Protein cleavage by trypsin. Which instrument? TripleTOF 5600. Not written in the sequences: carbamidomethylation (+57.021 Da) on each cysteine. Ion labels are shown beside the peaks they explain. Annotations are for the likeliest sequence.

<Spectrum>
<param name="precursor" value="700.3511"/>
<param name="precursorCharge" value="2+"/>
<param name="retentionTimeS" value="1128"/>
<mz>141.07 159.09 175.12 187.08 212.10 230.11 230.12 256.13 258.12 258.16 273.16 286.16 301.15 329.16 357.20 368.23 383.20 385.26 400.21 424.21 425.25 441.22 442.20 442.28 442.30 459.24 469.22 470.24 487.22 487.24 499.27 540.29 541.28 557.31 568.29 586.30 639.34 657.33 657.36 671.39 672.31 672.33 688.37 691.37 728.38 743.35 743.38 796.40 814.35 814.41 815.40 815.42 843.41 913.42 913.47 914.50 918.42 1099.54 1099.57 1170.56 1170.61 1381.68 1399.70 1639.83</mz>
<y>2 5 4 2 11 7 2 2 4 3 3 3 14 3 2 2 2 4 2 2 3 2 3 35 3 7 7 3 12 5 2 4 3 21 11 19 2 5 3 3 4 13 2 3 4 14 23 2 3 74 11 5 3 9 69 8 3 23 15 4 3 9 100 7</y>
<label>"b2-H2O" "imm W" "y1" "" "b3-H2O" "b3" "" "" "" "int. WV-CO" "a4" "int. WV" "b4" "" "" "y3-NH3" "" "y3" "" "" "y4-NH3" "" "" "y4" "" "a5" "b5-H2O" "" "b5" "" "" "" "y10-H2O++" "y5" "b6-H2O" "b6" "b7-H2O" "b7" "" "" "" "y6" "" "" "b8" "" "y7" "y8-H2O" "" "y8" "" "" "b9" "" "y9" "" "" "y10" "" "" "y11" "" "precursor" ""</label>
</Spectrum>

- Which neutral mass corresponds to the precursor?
  1398.688 Da [(m/z − 1.00728) × 2].

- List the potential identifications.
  {"GTAAWVAADDGPIR": "99%"}